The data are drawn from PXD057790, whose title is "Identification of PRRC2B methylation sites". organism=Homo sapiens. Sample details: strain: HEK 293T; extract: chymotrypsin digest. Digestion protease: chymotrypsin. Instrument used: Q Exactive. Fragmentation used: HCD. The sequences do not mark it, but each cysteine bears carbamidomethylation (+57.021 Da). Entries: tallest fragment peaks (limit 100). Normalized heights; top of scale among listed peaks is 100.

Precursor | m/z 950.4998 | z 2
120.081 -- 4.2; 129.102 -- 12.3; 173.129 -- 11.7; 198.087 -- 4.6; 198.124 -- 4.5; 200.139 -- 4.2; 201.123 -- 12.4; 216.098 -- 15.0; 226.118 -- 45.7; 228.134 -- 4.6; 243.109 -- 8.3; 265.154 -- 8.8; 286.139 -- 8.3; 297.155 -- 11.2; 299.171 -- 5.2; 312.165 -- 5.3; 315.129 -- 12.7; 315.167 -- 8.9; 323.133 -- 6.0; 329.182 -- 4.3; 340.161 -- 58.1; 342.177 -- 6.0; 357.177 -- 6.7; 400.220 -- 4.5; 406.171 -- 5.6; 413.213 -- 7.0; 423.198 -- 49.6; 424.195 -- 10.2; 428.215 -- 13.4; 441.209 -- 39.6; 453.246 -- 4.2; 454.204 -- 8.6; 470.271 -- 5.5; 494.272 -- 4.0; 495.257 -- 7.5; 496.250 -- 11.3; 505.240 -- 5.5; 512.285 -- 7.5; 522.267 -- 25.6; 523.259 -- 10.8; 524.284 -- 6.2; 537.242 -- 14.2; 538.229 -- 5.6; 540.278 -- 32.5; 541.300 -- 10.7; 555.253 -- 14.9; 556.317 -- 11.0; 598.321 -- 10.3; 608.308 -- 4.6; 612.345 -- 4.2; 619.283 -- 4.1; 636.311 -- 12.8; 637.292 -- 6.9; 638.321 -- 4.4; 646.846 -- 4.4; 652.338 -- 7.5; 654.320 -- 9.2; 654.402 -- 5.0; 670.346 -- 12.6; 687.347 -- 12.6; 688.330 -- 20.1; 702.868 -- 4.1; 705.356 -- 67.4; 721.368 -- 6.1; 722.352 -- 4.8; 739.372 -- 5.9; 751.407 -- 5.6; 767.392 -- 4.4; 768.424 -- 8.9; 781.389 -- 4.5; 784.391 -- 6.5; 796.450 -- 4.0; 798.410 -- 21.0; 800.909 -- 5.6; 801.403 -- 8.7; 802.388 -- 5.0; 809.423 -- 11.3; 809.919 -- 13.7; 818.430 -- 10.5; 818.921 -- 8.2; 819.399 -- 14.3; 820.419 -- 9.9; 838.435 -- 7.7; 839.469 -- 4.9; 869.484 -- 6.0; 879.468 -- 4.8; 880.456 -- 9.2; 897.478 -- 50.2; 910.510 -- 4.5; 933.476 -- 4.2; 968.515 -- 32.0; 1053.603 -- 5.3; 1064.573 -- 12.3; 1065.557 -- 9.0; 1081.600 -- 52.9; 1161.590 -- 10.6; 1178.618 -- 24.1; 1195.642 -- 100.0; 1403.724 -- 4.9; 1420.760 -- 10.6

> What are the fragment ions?
265.154 -> y2 +VF, 608.308 -> y5 +QNT, 705.356 -> y6 +P, 819.399 -> y7 +N, 286.139 -> b3 +IGD, 357.177 -> b4 +A, 428.215 -> b5 +A, 670.346 -> b7 +KN, 798.410 -> b8 +Q, 897.478 -> b9 +V, 968.515 -> b10 +A, 1081.600 -> b11 +L, 541.300 -> b11 2+, 1195.642 -> b12 +N, 598.321 -> b12 2+, 646.846 -> b13 2+ +P, 1420.760 -> b14 +Q, 818.430 -> b16 2+ +NT, 687.347 -> y6-H2O, 688.330 -> y6-NH3, 652.338 -> b7-H2O, 781.389 -> b8-NH3, 879.468 -> b9-H2O, 880.456 -> b9-NH3, 1064.573 -> b11-NH3, 1178.618 -> b12-NH3, 1403.724 -> b14-NH3, 809.423 -> b16-H2O 2+, 809.919 -> b16-NH3 2+, 329.182 -> a4, 400.220 -> a5, 869.484 -> a9, 1053.603 -> a11, 173.129 -> int(TV-CO), 198.087 -> int(NT-H2O), 198.124 -> int(PQ-CO), 200.139 -> int(AK), 201.123 -> int(TV), 216.098 -> int(NT), 226.118 -> int(PQ), 228.134 -> int(QV), 243.109 -> int(NQ), 297.155 -> int(NTV-H2O), 299.171 -> int(QVA), 315.129 -> int(GDAA), 315.167 -> int(NTV), 340.161 -> int(NPQ), 342.177 -> int(NQV), 413.213 -> int(NQVA), 441.209 -> int(PQNT), 453.246 -> int(LNPQ), 454.204 -> int(NPQN), 470.271 -> int(KNQV), 540.278 -> int(PQNTV), 120.081 -> immonium F

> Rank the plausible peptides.
IGDAAKNQVALNPQNTVF
How sure: 99%
Other contenders: none found

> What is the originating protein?
Heat shock 70 kDa protein 1A (HSPA1A, P0DMV8), residues 51 to 68.

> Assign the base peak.
m/z 1195.642 is labelled b12, which refers to the first 12 residues (IGDAAKNQVALN), charge 1+.

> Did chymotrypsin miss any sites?
1: after L11.